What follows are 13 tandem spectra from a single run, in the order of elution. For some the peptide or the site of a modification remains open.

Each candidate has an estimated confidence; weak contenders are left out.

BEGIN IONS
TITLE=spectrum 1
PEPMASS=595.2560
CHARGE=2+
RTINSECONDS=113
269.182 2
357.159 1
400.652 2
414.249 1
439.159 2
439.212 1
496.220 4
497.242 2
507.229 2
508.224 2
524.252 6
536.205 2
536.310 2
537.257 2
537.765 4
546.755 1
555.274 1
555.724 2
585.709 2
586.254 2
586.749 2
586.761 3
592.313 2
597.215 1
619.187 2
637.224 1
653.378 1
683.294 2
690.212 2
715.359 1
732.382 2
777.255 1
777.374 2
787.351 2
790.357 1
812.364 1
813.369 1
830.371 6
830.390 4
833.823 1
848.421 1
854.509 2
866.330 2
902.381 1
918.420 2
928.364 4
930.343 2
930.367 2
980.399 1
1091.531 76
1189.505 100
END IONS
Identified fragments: b3 = 414.249 | y4 = 508.224 | precursor-H2O^2 = 586.254 | precursor-NH3^2 = 586.749 | b6-H3PO4 = 715.359 | b7-H3PO4 = 830.390 | b7 = 928.364 | precursor = 1189.505
Interpretation: KRETS(+79.97)MDSR
Match confidence: 0.40
Lower-ranked matches: KRET(+79.97)SMDSR, 0.20

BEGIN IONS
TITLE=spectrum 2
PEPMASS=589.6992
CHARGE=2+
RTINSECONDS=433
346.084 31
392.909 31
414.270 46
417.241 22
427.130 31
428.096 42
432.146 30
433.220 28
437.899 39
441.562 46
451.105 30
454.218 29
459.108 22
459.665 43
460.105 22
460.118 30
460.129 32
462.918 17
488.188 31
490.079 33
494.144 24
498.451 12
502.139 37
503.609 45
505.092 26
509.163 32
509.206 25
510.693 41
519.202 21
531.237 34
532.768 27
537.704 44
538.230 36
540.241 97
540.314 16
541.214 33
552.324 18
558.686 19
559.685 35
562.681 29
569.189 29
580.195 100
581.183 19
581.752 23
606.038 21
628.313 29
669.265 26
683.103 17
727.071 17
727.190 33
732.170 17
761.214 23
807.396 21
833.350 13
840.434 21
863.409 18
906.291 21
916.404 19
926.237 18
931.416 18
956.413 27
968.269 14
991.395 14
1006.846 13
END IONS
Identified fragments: no assignments
Interpretation: none found

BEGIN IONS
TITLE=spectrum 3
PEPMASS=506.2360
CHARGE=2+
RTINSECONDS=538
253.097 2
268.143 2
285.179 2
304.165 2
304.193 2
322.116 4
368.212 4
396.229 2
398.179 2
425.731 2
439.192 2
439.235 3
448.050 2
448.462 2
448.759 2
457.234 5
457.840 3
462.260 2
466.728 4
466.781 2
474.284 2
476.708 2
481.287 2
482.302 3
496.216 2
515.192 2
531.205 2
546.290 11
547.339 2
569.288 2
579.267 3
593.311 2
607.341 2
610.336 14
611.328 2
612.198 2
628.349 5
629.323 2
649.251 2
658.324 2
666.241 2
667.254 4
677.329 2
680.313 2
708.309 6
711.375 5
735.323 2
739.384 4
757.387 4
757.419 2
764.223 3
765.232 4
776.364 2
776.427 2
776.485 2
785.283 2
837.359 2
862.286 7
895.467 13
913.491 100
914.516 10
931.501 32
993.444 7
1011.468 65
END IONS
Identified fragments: b2-NH3 = 268.143 | y2 = 304.165 | b4-H3PO4 = 481.287 | y4 = 546.290 | b4 = 579.267 | b5-H3PO4 = 610.336 | y5-H3PO4 = 629.323 | a5 = 680.313 | b5 = 708.309 | b6-H3PO4 = 739.384 | y6-H3PO4 = 757.387 | b6 = 837.359 | precursor = 1011.468
Interpretation: RQT(+79.97)IEER
Match confidence: 0.90
From protein: Eukaryotic translation initiation factor 3 subunit A (EIF3A, Q14152)

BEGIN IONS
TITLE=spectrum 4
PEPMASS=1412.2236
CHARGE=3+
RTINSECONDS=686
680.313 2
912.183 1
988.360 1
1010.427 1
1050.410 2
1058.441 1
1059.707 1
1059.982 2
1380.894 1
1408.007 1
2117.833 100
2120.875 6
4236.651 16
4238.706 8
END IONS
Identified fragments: no assignments
Interpretation: unidentified

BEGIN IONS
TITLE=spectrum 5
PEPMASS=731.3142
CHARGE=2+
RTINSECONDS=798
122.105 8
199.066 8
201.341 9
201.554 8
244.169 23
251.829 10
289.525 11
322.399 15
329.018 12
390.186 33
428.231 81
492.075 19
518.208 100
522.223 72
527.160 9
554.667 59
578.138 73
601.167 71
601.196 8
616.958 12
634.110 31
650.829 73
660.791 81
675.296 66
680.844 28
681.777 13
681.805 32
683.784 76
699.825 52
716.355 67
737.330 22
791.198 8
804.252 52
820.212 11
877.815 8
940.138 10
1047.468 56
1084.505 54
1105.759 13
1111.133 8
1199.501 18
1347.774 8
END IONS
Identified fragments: y2 = 244.169 | b5 = 518.208
Interpretation: AETESC(+57.02)PGQEEPK
Match confidence: 0.30

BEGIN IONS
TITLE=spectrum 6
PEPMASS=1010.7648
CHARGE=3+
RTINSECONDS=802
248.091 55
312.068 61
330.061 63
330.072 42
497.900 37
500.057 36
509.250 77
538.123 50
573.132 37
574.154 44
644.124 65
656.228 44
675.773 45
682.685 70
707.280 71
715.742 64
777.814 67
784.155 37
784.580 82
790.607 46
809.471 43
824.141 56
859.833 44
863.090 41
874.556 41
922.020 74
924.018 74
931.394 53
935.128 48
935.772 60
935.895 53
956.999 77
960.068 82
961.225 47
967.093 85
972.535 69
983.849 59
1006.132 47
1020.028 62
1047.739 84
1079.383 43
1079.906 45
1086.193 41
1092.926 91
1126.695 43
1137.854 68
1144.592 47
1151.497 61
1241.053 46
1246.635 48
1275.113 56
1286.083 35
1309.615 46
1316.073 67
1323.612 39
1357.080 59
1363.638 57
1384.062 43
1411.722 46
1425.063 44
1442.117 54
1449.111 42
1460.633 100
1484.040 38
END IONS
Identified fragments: no assignments
Interpretation: none found

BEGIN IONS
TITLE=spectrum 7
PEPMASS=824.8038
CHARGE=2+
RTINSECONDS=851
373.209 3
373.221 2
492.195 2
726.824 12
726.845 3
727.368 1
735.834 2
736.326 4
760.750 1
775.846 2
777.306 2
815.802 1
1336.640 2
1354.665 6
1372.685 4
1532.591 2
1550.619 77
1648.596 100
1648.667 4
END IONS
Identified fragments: no assignments
Interpretation: unknown

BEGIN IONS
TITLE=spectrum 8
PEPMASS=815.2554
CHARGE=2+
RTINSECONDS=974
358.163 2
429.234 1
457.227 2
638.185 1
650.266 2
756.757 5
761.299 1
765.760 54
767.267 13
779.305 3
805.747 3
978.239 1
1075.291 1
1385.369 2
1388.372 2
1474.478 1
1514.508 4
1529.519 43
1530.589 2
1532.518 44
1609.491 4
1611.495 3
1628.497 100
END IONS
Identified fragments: b6 = 650.266
Interpretation: FGVGC(+57.02)EHT(+79.97)C(+57.02)S(+79.97)C(+57.02)R
Match confidence: 0.25

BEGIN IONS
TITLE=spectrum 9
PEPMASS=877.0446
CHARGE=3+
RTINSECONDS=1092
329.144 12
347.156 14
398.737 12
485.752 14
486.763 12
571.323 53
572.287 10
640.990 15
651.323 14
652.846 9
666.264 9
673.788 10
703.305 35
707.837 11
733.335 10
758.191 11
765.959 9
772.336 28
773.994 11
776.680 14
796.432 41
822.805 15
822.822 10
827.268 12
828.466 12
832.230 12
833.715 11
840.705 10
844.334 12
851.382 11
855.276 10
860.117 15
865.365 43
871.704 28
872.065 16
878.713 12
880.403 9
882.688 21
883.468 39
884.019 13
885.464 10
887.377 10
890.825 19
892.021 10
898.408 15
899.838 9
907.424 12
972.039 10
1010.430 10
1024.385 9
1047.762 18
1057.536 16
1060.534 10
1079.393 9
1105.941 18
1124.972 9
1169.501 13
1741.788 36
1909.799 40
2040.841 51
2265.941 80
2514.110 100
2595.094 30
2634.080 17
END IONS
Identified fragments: no assignments
Interpretation: unknown

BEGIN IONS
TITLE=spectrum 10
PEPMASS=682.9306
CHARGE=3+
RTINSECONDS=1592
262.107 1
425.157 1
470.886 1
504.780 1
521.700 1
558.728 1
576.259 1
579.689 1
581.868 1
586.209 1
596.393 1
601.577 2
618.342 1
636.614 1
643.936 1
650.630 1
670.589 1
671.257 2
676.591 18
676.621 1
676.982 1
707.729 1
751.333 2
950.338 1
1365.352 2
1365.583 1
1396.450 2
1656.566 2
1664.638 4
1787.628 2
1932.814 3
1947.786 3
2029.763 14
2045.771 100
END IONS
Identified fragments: no assignments
Interpretation: no reliable match

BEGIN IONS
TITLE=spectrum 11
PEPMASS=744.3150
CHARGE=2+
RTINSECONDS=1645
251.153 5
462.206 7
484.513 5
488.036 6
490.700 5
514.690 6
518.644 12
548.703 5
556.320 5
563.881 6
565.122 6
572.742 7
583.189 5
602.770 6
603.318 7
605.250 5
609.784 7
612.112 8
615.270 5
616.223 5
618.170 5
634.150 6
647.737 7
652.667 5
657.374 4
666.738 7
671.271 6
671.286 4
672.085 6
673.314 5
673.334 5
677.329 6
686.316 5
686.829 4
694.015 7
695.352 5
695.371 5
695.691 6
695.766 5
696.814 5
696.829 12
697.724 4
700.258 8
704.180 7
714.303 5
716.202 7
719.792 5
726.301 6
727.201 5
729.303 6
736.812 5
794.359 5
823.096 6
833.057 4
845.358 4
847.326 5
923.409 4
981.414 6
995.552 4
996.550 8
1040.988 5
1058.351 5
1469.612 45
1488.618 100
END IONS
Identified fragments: y10-NH3^2 = 548.703 | y6 = 673.334 | b6 = 700.258 | y8 = 845.358
Interpretation: LFNTS(+79.97)GDATNPDR
Match confidence: 0.25
Lower-ranked matches: LFNT(+79.97)SGDATNPDR, 0.10

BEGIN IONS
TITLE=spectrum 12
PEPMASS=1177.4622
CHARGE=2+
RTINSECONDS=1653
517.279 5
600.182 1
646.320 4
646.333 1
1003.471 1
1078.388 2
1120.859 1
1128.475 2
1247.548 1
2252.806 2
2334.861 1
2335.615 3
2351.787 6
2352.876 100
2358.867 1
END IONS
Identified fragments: no assignments
Interpretation: no peptide assigned

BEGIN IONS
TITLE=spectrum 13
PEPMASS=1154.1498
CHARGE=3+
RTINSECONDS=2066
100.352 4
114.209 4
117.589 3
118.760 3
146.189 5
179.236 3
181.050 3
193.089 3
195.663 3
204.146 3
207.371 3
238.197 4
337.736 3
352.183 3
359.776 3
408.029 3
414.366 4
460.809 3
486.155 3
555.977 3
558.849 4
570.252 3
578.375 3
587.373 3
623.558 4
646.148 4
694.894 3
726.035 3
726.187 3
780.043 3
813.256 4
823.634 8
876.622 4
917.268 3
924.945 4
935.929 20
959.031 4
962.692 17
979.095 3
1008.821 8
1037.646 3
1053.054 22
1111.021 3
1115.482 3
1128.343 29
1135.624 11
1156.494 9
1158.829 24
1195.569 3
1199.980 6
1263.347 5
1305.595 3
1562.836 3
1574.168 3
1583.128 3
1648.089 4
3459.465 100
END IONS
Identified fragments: no assignments
Interpretation: not identified

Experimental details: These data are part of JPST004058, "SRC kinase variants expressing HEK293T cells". Derived from Homo sapiens. Recorded for this sample: strain: HEK293T; material: cell lysate; extract: TiO2 phosphopeptide enrichment. Proteolysis: trypsin.